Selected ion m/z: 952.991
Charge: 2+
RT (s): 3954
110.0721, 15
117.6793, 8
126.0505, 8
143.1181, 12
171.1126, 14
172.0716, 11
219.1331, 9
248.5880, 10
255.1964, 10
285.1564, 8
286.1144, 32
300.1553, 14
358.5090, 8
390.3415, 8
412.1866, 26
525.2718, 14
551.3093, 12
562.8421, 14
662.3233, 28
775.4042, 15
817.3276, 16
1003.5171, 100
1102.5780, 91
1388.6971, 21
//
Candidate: DPQAIHIDLVNGNIEGLS - 90%
Molecular formula: C82H133N23O29
Intensity explained: 77%
Bonds covered: 7 of 17
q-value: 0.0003
From protein: Formate--tetrahydrofolate ligase (fhs, S6A2T9)
Precursor neutral mass: 1903.967 Da
Peak identities:
H immonium 110.07
int(GL-CO) 143.12
int(GL) 171.11
int(NG) 172.07
y2 219.13
int(GNI) 285.16
int(NGN) 286.11
int(IEG) 300.16
b4 412.19
b5 525.27
b6 662.32
b7 775.40
b9 1003.52
b10 1102.58

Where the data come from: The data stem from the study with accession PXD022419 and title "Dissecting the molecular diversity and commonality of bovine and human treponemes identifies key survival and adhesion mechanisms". Recorded for this sample: organism: Treponema pedis; material: cell pellet. For digestion, trypsin was used. Mass spectrometer: Q Exactive.